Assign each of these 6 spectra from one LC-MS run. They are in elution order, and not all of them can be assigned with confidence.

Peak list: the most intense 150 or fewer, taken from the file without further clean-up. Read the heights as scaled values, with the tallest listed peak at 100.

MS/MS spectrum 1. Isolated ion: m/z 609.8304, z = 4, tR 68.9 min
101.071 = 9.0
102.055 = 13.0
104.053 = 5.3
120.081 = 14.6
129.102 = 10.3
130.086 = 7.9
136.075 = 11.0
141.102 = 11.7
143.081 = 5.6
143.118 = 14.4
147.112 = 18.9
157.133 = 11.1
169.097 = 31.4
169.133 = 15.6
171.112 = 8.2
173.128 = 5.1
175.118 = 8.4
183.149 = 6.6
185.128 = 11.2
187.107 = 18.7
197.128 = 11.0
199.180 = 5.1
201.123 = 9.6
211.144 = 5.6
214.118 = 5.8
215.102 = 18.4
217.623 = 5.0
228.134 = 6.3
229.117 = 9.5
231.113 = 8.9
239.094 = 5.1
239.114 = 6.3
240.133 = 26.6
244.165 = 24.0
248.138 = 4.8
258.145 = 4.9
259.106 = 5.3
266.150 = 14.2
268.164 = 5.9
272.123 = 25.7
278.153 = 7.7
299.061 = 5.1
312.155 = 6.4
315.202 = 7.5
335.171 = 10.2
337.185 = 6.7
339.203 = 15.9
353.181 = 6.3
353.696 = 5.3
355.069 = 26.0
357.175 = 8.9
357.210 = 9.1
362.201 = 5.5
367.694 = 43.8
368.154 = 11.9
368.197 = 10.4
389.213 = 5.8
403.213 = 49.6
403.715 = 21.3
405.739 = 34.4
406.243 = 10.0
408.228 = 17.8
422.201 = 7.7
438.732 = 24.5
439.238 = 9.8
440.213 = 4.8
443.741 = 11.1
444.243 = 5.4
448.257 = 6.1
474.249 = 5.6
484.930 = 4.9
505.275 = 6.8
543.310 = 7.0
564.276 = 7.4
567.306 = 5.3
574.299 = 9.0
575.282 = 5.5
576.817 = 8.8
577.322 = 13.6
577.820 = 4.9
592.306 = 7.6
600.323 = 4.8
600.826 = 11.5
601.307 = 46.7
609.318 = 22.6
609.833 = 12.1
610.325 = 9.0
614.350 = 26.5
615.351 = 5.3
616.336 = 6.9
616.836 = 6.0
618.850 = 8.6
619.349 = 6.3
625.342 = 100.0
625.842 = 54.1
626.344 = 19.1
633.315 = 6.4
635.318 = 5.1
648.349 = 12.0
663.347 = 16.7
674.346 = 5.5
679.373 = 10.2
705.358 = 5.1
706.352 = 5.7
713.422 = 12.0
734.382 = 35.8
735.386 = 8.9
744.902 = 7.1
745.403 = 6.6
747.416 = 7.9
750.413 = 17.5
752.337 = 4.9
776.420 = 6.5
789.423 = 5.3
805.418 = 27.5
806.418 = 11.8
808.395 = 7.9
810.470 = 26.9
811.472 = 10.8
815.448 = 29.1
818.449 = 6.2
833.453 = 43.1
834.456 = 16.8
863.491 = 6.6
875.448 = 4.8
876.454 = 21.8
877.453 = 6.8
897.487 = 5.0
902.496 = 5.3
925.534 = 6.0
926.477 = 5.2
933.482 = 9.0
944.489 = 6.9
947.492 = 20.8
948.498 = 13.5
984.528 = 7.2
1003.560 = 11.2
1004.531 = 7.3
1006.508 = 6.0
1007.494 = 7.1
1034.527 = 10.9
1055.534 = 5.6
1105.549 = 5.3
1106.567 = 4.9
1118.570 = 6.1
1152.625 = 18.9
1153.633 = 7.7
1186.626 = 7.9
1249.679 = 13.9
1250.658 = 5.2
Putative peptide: THEPVVAAAAPAAPPASSPVAVEAPK via the M+1 peak
Confidence: secure, 99%
Formula: C109H175N29O34
Theoretical neutral mass: 2434.2856 Da
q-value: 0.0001
Species: Marchantia polymorpha
Peaks accounted for: 102.06 [imm. E], 129.10 [y1-H2O+], 130.09 [y1-NH3+], 141.10 [internal-AP-CO], 143.08 [internal-AA], 143.12 [internal-VA-CO], 147.11 [y1+], 169.10 [internal-AP], 169.13 [internal-PV-CO], 171.11 [internal-VA], 197.13 [internal-PV], 201.12 [internal-VE-CO], 214.12 [internal-AAA], 229.12 [internal-VE], 239.11 [b2+], 240.13 [internal-AAP], 244.17 [y2+], 266.15 [internal-APP], 268.16 [internal-PVA], 272.12 [internal-SSP], 315.20 [y3+], 337.19 [internal-PAAP], 353.18 [internal-PPAS], 357.21 [y7++], 367.69 [b7++], 368.15 [b3+], 368.20 [b7++ M+1], 403.21 [b8++], 403.72 [b8++ M+1], 405.74 [y8++], 406.24 [y8++ M+1], 438.73 [b9++], 439.24 [b9++ M+1], 440.21 [internal-PPASS], 474.25 [b10++], 505.28 [internal-PAAPPA], 543.31 [y5+], 564.28 [b5+], 576.82 [y12++], 577.32 [y12++ M+1], 577.82 [y12++ M+2], 614.35 [y6+], 615.35 [y6+ M+1], 616.34 [y13-H2O++], 616.84 [y13-H2O++ M+1], 625.34 [y13++], 625.84 [y13++ M+1], 626.34 [y13++ M+2], 663.35 [b6+], 713.42 [y7+], 734.38 [b7+], 735.39 [b7+ M+1], 744.90 [y16++], 745.40 [y16++ M+1], 805.42 [b8+], 806.42 [b8+ M+1], 810.47 [y8+], 811.47 [y8+ M+1], 876.45 [b9+], 877.45 [b9+ M+1], 947.49 [b10+], 948.50 [b10+ M+1], 984.53 [y10+], 1152.63 [y12+], 1153.63 [y12+ M+1], 1186.63 [b13+], 1249.68 [y13+]

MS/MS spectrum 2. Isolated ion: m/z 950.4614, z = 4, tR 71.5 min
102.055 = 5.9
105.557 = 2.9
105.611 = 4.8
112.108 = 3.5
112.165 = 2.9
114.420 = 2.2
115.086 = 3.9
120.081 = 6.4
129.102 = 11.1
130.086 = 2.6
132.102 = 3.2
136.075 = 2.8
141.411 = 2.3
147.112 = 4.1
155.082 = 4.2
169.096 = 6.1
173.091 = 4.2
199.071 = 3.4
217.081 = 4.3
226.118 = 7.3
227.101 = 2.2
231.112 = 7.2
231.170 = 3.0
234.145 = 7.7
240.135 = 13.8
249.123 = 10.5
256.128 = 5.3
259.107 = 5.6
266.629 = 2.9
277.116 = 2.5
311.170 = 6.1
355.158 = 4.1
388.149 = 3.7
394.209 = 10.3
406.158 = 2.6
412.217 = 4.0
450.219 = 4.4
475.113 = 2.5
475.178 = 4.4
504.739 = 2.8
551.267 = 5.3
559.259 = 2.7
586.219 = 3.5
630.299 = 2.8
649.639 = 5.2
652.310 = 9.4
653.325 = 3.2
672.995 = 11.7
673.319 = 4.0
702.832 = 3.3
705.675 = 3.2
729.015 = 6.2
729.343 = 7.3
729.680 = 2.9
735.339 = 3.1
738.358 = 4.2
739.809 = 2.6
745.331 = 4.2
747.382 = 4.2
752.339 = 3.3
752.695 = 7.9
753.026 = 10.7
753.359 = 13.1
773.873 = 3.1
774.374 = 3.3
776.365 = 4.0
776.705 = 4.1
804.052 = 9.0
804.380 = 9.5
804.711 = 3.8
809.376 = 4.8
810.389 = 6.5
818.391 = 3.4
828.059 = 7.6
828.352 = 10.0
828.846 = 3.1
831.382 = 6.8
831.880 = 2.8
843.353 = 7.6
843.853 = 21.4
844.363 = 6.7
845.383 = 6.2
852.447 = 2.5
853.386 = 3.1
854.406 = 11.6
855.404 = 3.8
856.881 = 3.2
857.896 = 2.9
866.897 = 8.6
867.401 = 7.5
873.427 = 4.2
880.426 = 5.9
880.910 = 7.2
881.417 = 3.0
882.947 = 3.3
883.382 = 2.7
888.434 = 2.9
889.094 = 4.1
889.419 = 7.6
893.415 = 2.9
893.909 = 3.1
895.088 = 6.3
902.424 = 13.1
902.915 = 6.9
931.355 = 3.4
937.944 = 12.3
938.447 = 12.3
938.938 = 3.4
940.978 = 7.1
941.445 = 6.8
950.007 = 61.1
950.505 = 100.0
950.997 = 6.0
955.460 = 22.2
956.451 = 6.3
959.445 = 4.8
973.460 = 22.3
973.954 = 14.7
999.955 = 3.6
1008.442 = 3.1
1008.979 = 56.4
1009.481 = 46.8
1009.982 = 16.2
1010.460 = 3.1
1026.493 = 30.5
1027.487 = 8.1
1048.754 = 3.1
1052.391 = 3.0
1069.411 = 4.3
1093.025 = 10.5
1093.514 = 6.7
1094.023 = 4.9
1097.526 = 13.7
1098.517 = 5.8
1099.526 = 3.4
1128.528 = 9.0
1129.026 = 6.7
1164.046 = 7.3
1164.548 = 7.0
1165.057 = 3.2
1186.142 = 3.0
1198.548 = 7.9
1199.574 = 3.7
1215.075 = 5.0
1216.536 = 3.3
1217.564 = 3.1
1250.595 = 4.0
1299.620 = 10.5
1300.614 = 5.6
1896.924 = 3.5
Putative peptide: AGEPFGGEEKKEETTAAAAAAPAAATATTAATTTTTSESK via the M+1 peak
Confidence: secure, 98%
Formula: C158H257N43O65
Theoretical neutral mass: 3796.8127 Da
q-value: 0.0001
Species: Marchantia polymorpha
Peaks accounted for: 102.06 [imm. E], 120.08 [imm. F], 129.10 [y1-H2O+], 130.09 [y1-NH3+], 147.11 [y1+], 169.10 [internal-AP], 173.09 [y3-H2O++], 199.07 [internal-SE-H2O], 217.08 [internal-SE], 227.10 [internal-EP], 234.15 [y2+], 240.14 [internal-AAP], 311.17 [internal-AAAP], 355.16 [b4+], 412.22 [internal-PAAAT], 450.22 [y4+], 504.74 [y10-H2O++], 551.27 [y5+], 559.26 [b6+], 630.30 [b12++], 652.31 [y6+], 673.00 [b21+++], 729.02 [b23+++], 729.34 [b23+++ M+1], 729.68 [b23+++ M+2], 735.34 [y7-H2O+], 745.33 [b14++], 752.70 [b24+++], 753.03 [b24+++ M+1], 753.36 [b24+++ M+2], 776.37 [b25+++], 776.71 [b25+++ M+1], 831.38 [b16++], 831.88 [b16++ M+1], 854.41 [y8+], 855.40 [y8+ M+1], 857.90 [b17-H2O++], 866.90 [b17++], 867.40 [b17++ M+1], 893.42 [b18-H2O++], 893.91 [b18-H2O++ M+1], 902.42 [b18++], 937.94 [b19++], 938.45 [b19++ M+1], 955.46 [y9+], 973.46 [b20++], 973.95 [b20++ M+1], 999.96 [b21-H2O++], 1008.98 [b21++], 1009.48 [b21++ M+1], 1009.98 [b21++ M+2], 1026.49 [y10+], 1093.03 [b23++], 1097.53 [y11+], 1128.53 [b24++], 1129.03 [b24++ M+1], 1164.05 [b25++], 1164.55 [b25++ M+1], 1165.06 [b25++ M+2], 1299.62 [y13+], 1300.61 [y13+ M+1]

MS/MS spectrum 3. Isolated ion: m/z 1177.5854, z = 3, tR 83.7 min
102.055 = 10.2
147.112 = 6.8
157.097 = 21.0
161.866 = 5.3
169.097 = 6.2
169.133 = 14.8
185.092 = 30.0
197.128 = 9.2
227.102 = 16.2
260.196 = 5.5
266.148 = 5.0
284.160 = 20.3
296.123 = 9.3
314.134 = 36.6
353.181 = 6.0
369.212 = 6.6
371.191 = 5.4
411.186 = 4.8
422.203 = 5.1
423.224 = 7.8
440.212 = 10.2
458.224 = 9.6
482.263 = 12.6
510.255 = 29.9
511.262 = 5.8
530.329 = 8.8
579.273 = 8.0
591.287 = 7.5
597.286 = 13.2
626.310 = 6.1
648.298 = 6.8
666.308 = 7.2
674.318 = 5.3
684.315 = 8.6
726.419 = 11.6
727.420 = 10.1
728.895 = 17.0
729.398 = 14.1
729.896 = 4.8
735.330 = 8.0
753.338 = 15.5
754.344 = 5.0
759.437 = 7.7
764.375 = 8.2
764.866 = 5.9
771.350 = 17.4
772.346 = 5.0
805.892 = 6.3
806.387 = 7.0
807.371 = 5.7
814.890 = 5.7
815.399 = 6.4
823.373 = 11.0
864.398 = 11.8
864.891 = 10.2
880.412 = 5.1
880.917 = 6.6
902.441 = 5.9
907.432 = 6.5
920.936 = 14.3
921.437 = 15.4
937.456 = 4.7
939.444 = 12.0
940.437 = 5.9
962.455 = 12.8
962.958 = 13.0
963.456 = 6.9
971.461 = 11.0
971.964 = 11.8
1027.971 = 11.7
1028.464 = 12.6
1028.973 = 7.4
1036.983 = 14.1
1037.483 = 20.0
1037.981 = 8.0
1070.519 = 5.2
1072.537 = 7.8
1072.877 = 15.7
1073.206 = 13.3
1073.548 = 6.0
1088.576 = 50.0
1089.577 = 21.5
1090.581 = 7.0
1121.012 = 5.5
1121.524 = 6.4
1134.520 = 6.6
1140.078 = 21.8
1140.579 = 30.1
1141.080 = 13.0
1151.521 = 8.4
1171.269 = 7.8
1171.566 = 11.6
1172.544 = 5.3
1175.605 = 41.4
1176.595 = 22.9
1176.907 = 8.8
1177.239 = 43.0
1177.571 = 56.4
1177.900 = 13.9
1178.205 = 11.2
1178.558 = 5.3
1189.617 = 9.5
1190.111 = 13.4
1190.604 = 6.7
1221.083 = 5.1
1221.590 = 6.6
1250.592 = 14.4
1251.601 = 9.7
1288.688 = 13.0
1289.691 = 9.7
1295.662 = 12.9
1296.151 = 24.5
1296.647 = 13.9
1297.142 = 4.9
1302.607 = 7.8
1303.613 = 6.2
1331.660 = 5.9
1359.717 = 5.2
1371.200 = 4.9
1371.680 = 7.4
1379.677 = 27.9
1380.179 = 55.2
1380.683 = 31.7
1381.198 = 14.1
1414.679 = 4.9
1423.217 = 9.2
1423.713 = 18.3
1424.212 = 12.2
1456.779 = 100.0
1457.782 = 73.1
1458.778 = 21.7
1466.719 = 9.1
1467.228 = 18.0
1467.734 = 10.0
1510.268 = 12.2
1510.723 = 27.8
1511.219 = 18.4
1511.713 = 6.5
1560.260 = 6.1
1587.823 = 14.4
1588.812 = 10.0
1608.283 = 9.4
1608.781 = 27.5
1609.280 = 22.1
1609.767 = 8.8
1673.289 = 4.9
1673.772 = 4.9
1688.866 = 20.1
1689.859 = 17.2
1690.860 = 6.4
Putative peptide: SPEPVSSSPAPDVPHENITMPALSPTMTQGNVLK via the M+2 peak
Confidence: probable, 95%
Formula: C152H246N40O52S2
Theoretical neutral mass: 3527.7276 Da
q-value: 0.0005
Peaks accounted for: 102.06 [imm. E], 147.11 [y1+], 157.10 [a2+], 169.10 [internal-PA], 169.13 [internal-PV-CO], 185.09 [b2+], 197.13 [internal-PV], 227.10 [internal-PE], 260.20 [y2+], 266.15 [internal-PAP], 284.16 [internal-PVS], 296.12 [b3-H2O+], 314.13 [b3+], 353.18 [internal-SPAP], 369.21 [internal-PALS], 371.19 [internal-PVSS], 411.19 [b4+], 423.22 [internal-PEPV], 458.22 [internal-ENIT], 482.26 [a5+], 510.26 [b5+], 511.26 [b5+ M+1], 530.33 [y5+], 579.27 [b6-H2O+], 591.29 [internal-PHENI], 597.29 [b6+], 666.31 [b7-H2O+], 684.32 [b7+], 728.90 [y14++], 729.40 [y14++ M+1], 729.90 [y14++ M+2], 753.34 [b8-H2O+], 754.34 [b8-H2O+ M+1], 759.44 [y7+], 771.35 [b8+], 772.35 [b8+ M+1], 807.37 [b16++], 864.40 [b17++], 920.94 [b18++], 921.44 [b18++ M+1], 939.44 [b10+], 962.46 [b19-H2O++], 962.96 [b19-H2O++ M+1], 963.46 [b19-H2O++ M+2], 971.46 [b19++], 971.96 [b19++ M+1], 1027.97 [b20-H2O++], 1028.46 [b20-H2O++ M+1], 1028.97 [b20-H2O++ M+2], 1036.98 [b20++], 1037.48 [b20++ M+1], 1037.98 [b20++ M+2], 1072.54 [y31+++], 1072.88 [y31+++ M+1], 1073.21 [y31+++ M+2], 1073.55 [y31+++ M+3], 1088.58 [y10+], 1089.58 [y10+ M+1], 1090.58 [y10+ M+2], 1140.08 [y21++], 1140.58 [y21++ M+1], 1141.08 [y21++ M+2], 1151.52 [b12+], 1175.61 [y11+], 1176.91 [parent+++], 1177.24 [parent+++ M+1], 1177.57 [parent+++ M+2], 1177.90 [parent+++ M+3], 1189.62 [y22++], 1190.11 [y22++ M+1], 1190.60 [y22++ M+2], 1221.08 [b24++], 1221.59 [b24++ M+1], 1250.59 [b13+], 1251.60 [b13+ M+1], 1288.69 [y12+], 1289.69 [y12+ M+1], 1295.66 [y24++], 1359.72 [y13+], 1423.22 [y27++], 1423.71 [y27++ M+1], 1424.21 [y27++ M+2], 1456.78 [y14+], 1457.78 [y14+ M+1], 1458.78 [y14+ M+2], 1466.72 [y28++], 1467.23 [y28++ M+1], 1467.73 [y28++ M+2], 1587.82 [y15+], 1688.87 [y16+], 1689.86 [y16+ M+1], 1690.86 [y16+ M+2]

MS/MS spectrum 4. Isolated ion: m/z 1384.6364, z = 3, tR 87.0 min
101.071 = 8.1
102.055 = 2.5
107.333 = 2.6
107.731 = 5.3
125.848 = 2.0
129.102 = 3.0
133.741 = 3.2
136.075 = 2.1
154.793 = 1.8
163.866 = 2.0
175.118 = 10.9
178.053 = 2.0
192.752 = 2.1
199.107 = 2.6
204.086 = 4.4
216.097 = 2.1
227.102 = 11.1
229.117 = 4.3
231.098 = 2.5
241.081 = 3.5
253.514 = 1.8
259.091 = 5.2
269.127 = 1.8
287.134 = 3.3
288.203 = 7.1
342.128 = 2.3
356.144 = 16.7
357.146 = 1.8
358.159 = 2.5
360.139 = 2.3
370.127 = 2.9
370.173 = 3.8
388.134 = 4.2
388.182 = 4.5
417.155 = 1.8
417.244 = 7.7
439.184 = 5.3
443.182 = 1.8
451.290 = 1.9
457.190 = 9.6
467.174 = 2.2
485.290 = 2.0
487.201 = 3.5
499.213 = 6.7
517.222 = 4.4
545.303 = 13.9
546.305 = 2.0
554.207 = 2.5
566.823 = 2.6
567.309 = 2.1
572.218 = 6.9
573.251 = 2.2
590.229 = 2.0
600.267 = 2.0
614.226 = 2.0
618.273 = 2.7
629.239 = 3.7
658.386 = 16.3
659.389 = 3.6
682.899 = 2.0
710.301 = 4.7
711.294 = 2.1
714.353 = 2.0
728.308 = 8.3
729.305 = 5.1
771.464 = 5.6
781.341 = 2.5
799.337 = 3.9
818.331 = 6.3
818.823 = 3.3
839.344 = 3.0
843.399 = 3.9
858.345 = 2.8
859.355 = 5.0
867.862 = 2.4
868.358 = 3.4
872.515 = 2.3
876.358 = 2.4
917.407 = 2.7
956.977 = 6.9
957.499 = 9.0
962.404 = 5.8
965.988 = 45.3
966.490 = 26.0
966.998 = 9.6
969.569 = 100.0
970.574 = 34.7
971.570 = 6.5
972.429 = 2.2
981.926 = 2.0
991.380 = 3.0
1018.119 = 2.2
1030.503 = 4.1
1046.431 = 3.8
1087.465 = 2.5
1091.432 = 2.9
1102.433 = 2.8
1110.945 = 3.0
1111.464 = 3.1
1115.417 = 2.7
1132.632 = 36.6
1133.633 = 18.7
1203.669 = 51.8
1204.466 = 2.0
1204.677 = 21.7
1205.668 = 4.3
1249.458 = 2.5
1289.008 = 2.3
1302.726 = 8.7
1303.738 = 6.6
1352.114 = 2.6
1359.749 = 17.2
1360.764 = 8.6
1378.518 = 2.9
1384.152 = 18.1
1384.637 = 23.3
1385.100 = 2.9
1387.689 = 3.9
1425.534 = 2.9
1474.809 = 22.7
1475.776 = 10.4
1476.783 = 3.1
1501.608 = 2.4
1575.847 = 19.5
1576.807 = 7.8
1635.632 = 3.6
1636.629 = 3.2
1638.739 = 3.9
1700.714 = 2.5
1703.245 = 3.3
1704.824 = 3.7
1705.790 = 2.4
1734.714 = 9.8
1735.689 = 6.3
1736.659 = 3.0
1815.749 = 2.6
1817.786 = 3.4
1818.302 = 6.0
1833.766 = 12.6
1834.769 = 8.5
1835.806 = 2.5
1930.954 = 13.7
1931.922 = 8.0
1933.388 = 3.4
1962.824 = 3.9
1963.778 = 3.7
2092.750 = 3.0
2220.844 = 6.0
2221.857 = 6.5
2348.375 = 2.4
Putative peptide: ASQTETEEDEEEKEVVEEEPEETN(+0.98)GVAYPTLLQELR via the M+1 peak
Confidence: probable, 90%
Formula: C174H272N42O75
Theoretical neutral mass: 4149.8761 Da
Species: Marchantia polymorpha
Peaks accounted for: 101.07 [imm. Q], 102.06 [imm. E], 136.08 [imm. Y], 175.12 [y1+], 199.11 [internal-PT], 216.10 [internal-SQ], 227.10 [internal-EP], 229.12 [internal-EV], 231.10 [internal-TE], 241.08 [internal-EE-H2O], 259.09 [internal-EE], 269.13 [b3-H2O+], 287.13 [b3+], 288.20 [y2+], 342.13 [internal-ETE-H2O], 356.14 [internal-EEP], 357.15 [internal-EEP M+1], 358.16 [internal-VEE], 360.14 [internal-ETE], 370.17 [b4-H2O+], 388.13 [internal-EEE], 388.18 [b4+], 417.24 [y3+], 457.19 [internal-PEET], 485.29 [y8++], 487.20 [internal-VEEE], 499.21 [b5-H2O+], 517.22 [b5+], 545.30 [y4+], 546.31 [y4+ M+1], 566.82 [y9++], 572.22 [internal-PEETN(+0.98)], 600.27 [b6-H2O+], 618.27 [b6+], 629.24 [internal-PEETN(+0.98)G], 658.39 [y5+], 659.39 [y5+ M+1], 771.46 [y6+], 818.33 [b14++], 858.35 [b8-H2O+], 859.36 [b15-NH3++], 867.86 [b15++], 868.36 [b15++ M+1], 872.52 [y7+], 876.36 [b8+], 917.41 [b16++], 956.98 [y17-H2O++], 965.99 [y17++], 966.49 [y17++ M+1], 967.00 [y17++ M+2], 969.57 [y8+], 970.57 [y8+ M+1], 971.57 [y8+ M+2], 981.93 [b17++], 991.38 [b9+], 1030.50 [y18++], 1046.43 [b18++], 1102.43 [b10-H2O+], 1110.95 [b19++], 1132.63 [y9+], 1133.63 [y9+ M+1], 1203.67 [y10+], 1204.68 [y10+ M+1], 1249.46 [b11+], 1302.73 [y11+], 1303.74 [y11+ M+1], 1359.75 [y12+], 1360.76 [y12+ M+1], 1378.52 [b12+], 1474.81 [y13+], 1501.61 [b27-NH3++], 1575.85 [y14+], 1635.63 [b14+], 1636.63 [b14+ M+1], 1734.71 [b15+], 1815.75 [b16-H2O+], 1833.77 [b16+], 1834.77 [b16+ M+1], 1930.95 [y17+], 1962.82 [b17+]

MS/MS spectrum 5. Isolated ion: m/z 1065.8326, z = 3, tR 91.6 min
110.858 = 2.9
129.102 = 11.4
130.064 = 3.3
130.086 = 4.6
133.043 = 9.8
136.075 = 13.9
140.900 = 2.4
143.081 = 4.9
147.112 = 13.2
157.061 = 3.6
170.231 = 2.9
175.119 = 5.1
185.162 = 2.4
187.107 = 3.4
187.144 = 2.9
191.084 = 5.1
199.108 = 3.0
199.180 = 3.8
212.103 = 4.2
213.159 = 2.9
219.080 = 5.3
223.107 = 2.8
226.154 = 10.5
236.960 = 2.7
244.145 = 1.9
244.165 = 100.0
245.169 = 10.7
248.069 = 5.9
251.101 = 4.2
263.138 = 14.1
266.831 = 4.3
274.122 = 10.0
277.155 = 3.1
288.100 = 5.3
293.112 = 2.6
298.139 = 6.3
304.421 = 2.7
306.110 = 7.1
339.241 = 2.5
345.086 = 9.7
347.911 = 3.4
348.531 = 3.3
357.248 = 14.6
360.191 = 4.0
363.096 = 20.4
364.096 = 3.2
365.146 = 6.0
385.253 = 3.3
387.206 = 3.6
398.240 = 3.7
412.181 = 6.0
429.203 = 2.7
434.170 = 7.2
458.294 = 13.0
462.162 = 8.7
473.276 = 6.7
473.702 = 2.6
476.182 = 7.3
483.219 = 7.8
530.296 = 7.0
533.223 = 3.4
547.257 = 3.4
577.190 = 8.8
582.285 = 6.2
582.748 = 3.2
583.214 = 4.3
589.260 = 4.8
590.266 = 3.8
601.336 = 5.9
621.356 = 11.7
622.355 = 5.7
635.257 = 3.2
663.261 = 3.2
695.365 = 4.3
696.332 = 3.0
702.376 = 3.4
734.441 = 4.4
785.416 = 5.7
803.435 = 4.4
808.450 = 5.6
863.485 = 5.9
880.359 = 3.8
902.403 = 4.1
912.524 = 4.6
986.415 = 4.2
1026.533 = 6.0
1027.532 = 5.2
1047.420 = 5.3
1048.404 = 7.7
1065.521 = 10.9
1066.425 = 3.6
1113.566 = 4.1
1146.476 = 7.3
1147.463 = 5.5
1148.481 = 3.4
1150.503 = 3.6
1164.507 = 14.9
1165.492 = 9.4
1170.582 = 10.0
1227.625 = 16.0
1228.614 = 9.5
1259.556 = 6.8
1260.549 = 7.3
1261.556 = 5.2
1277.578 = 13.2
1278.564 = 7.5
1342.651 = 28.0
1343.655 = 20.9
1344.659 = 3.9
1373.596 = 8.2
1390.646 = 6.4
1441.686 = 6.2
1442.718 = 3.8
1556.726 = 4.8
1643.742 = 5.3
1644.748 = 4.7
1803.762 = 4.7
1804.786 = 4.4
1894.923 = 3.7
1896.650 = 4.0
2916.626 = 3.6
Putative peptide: SMSYNPAENAVLIC(+57.02)SDVDGGSYELYTIPK via the M+2 peak
Confidence: secure, 99%
Formula: C139H213N33O49S2
Theoretical neutral mass: 3192.4631 Da
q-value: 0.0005
Peaks accounted for: 129.10 [y1-H2O+], 130.09 [y1-NH3+], 133.04 [imm. C(cam)], 136.08 [imm. Y], 147.11 [y1+], 185.16 [internal-VL-CO], 191.08 [a2+], 212.10 [internal-NP], 213.16 [internal-VL], 219.08 [b2+], 223.11 [internal-SY-CO], 226.15 [y2-H2O+], 244.17 [y2+], 245.17 [y2+ M+1], 248.07 [internal-C(+57.02)S], 251.10 [internal-SY], 274.12 [internal-IC(+57.02)], 277.16 [internal-LY], 288.10 [b3-H2O+], 293.11 [internal-YE], 298.14 [internal-PAE], 306.11 [b3+], 345.09 [internal-C(+57.02)SD-H2O], 357.25 [y3+], 363.10 [internal-C(+57.02)SD], 364.10 [internal-C(+57.02)SD M+1], 365.15 [internal-SYN], 387.21 [internal-LIC(+57.02)], 398.24 [internal-NAVL], 412.18 [internal-NPAE], 458.29 [y4+], 462.16 [internal-C(+57.02)SDV], 476.18 [internal-IC(+57.02)SD], 483.22 [internal-PAENA], 582.29 [internal-PAENAV], 583.21 [b5+], 621.36 [y5+], 622.36 [y5+ M+1], 734.44 [y6+], 863.49 [y7+], 880.36 [b8+], 902.40 [y16++], 1026.53 [y8+], 1027.53 [y8+ M+1], 1047.42 [b10-H2O+], 1048.40 [b10-NH3+], 1113.57 [y9+], 1146.48 [b11-H2O+], 1147.46 [b11-NH3+], 1164.51 [b11+], 1170.58 [y10+], 1227.63 [y11+], 1259.56 [b12-H2O+], 1260.55 [b12-NH3+], 1261.56 [b12-NH3+ M+1], 1277.58 [b12+], 1342.65 [y12+], 1343.66 [y12+ M+1], 1344.66 [y12+ M+2], 1390.65 [b13+], 1556.73 [y14+]

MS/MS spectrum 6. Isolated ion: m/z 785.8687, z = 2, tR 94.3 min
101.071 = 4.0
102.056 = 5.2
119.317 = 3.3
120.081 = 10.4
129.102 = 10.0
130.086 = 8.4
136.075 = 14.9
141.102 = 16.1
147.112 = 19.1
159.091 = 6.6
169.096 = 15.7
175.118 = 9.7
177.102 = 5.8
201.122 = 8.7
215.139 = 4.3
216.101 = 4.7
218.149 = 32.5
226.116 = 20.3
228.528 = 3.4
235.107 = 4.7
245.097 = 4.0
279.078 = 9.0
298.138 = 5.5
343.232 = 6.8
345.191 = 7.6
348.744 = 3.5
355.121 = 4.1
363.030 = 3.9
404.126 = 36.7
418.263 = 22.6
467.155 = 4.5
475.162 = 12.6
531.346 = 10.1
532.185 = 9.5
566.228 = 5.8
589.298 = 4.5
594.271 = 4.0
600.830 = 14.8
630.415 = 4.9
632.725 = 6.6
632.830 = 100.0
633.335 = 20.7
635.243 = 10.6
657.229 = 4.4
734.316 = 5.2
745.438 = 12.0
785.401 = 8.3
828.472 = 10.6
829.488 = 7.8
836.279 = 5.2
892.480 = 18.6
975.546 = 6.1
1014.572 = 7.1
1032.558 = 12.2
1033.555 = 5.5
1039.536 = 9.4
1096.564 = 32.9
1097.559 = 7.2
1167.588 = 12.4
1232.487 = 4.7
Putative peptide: C(+39.99)YPAGFM(+15.99)DVISIAK
Confidence: favoured, 75%
Peaks accounted for: 120.08 [imm. F], 129.10 [y1-H2O+], 130.09 [y1-NH3+], 136.08 [imm. Y], 141.10 [internal-PA-CO], 147.11 [y1+], 169.10 [internal-PA], 201.12 [y2-NH3+], 218.15 [y2+], 226.12 [internal-PAG], 279.08 [a2+], 404.13 [b3+], 418.26 [y4+], 467.16 [internal-GFM(+15.99)D], 475.16 [b4+], 531.35 [y5+], 532.19 [b5+], 600.83 [y12-CH4SO++], 630.42 [y6+], 632.83 [y12++], 633.34 [y12++ M+1], 635.24 [internal-PAGFM(+15.99)D], 745.44 [y7+], 828.47 [y8-CH4SO+], 892.48 [y8+], 975.55 [y9-CH4SO+], 1039.54 [y9+], 1096.56 [y10+], 1097.56 [y10+ M+1]

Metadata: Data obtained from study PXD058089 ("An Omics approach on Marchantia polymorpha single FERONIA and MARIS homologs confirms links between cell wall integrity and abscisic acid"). Sample from Marchantia polymorpha. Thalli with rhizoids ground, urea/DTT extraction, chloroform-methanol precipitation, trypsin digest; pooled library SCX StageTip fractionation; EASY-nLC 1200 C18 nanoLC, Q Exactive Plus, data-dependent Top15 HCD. Protease for the digest: trypsin. Mass spectrometer: Q Exactive Plus. Fragmentation method: HCD.